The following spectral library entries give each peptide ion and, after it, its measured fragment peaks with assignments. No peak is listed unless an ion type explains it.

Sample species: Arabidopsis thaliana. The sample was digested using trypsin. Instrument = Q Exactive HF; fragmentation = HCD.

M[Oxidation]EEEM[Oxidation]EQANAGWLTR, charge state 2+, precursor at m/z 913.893
1016.538  2449 "y9", 888.469  6094 "y8", 817.429  2593 "y7", 703.381  2646 "y6", 632.350  3679 "y5",
575.335  2295 "y4", 406.128  7123 "b3", 389.250  10000 "y3", 388.119  1804 "b3-H2O", 277.087  6875 "b2",
276.167  3456 "y2", 249.090  2159 "a2", 175.119  3101 "y1"
How sure: 0.99

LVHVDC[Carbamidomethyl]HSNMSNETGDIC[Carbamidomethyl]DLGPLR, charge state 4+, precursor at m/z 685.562
1115.550  636 "y10", 955.907  1043 "b17++ iso1", 955.404  650 "b17++", 898.871  6988 "b16++", 890.362  1666 "b16-NH3++",
889.868  1190 "b16-H2O++", 832.845  499 "b15-NH3++", 830.420  10000 "y7", 812.852  1077 "b14++", 804.342  593 "b14-NH3++",
762.318  4305 "b13++", 753.814  504 "b13-NH3++", 697.806  1423 "b12++", 670.390  5551 "y6", 555.362  4383 "y5",
531.750  578 "b9++", 442.277  9907 "y4", 415.713  1321 "y7++", 389.149  553 "int. DIC[Carbamidomethyl]", 385.254  2935 "y3",
350.220  2127 "b3", 276.065  1999 "int. DC[Carbamidomethyl]", 274.103  572 "int. TGD", 229.119  571 "int. DI", 201.123  1963 "int. DI-CO",
185.166  505 "a2", 175.119  2387 "y1", 133.043  2552 "imm. C(cam)", 110.072  1238 "imm. H", 104.053  594 "imm. M"
How sure: 0.99